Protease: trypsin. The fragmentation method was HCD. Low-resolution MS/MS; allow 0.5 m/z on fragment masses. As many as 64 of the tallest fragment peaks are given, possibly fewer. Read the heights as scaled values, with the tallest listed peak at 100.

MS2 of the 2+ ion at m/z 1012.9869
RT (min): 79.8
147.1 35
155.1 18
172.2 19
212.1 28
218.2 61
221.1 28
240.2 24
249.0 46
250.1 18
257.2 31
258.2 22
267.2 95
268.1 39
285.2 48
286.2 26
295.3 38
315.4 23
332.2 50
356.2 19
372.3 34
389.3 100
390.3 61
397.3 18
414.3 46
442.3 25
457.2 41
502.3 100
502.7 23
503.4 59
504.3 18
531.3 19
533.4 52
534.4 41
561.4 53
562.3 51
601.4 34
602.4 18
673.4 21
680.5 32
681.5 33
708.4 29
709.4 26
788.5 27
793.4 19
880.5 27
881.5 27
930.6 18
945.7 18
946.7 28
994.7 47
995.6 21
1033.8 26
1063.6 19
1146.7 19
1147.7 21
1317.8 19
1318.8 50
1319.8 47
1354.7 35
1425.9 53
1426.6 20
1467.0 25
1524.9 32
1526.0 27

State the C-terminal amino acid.
It is lysine (K).

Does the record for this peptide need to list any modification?
Nope.

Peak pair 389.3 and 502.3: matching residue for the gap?
The residue matching the gap of 113.0 is leucine or isoleucine (L/I), residue mass 113.1.

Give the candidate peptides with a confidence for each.
FFEHFGDLSSADAVLGNAK 99%

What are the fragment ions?
y(1)	147.1
y(2)	218.2
a(2)	267.2
b(2)	295.3
y(3)	332.2
y(4)-NH3	372.3
y(4)	389.3
y(5)	502.3
b(4)	561.4
y(6)	601.4
b(5)	708.4
b(7)	880.5
y(18)-H2O++	930.6
y(10)	945.7
y(14)	1317.8

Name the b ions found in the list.
b2, b4, b5 and b7.